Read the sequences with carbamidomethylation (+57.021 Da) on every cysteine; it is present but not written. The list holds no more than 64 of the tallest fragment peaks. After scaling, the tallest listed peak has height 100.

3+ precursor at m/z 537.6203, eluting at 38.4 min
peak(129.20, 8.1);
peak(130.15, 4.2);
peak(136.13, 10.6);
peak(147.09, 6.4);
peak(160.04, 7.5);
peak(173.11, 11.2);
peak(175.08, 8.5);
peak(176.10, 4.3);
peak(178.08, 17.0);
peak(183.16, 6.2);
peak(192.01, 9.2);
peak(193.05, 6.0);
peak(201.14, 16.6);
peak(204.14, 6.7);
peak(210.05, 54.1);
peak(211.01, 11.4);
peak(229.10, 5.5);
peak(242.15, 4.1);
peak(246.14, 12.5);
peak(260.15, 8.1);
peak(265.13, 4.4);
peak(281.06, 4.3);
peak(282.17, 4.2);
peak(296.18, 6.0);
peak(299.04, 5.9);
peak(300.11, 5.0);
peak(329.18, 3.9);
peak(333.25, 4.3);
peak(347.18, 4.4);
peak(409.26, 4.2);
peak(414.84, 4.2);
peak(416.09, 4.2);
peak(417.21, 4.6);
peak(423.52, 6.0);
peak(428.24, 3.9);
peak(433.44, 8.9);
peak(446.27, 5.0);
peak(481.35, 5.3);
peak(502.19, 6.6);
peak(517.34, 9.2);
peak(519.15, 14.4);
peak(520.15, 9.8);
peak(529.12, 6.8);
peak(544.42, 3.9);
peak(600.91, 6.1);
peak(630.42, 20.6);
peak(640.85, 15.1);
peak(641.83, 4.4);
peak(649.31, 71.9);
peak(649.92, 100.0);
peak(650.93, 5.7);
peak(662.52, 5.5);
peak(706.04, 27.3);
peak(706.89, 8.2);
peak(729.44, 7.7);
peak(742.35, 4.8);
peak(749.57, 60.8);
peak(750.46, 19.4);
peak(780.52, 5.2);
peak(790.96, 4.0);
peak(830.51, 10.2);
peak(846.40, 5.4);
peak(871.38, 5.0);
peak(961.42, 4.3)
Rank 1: ISIPIRNNYMYAR - 99%
Elemental formula: C72H115N21O19S
Intensity explained: 34%
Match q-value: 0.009
From protein: Neuronal pentraxin receptor (NPTXR, O95502)
Neutral mass: 1609.839 Da
Marked peaks:
136.13,immonium Y
173.11,a2+
175.08,y1+
183.16,b2-H2O+
201.14,b2+
229.10,y2-NH3+
246.14,y2+
296.18,b3-H2O+
433.44,y10+++
544.42,y8++
600.91,y9++
649.31,y10++
706.04,y11++
749.57,y12++

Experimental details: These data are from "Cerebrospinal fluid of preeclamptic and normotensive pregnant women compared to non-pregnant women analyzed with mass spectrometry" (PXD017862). The sample derives from Homo sapiens. The study asks whether pregnancy-related proteins in cerebrospinal fluid are associated with preeclampsia. CSF collected at spinal anesthesia from preeclamptic women, normotensive pregnant women and non-pregnant women was compared by label-free proteomics. Proteolytic enzyme: trypsin. The instrument was Orbitrap Fusion Lumos. MS2 resolution: low (0.5 m/z tolerance).